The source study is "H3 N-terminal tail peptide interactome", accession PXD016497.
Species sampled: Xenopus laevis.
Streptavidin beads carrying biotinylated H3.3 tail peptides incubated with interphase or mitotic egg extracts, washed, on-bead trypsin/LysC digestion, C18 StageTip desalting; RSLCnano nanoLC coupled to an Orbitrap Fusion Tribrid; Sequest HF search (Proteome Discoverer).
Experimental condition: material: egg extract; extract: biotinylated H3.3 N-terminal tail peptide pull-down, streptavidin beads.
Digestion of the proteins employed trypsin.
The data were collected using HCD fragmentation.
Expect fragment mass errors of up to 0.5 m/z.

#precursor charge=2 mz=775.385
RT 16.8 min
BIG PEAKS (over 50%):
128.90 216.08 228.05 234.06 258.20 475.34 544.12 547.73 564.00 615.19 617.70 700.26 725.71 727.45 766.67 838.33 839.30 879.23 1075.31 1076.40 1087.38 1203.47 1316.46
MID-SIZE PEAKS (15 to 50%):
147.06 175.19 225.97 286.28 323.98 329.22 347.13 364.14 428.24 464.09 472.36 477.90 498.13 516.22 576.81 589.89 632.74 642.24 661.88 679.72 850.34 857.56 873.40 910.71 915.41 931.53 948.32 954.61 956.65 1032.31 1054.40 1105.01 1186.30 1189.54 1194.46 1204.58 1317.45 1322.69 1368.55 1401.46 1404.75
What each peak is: 147.06 y1 +K, 234.06 y2 +S, 347.13 y3 +I, 475.34 y4 +Q, 1194.46 y10, 1322.69 y11 +Q, 661.88 y11^2+, 725.71 y12^2+ +Q, 228.05 b2 +VQ, 1075.31 b9, 1203.47 b10 +Q, 1316.46 b11 +I, 329.22 y3-H2O, 766.67 precursor-H2O^2+, 1204.58 b10 13C, 1317.45 b11 13C
Top hit: VQQGERDFDQISK (firm, 99%)
Formula: C65H104N20O24 | Monoisotopic mass: 1548.7532 Da | Observed mass: 1548.755 Da | Stretches of unproven order: G4-D9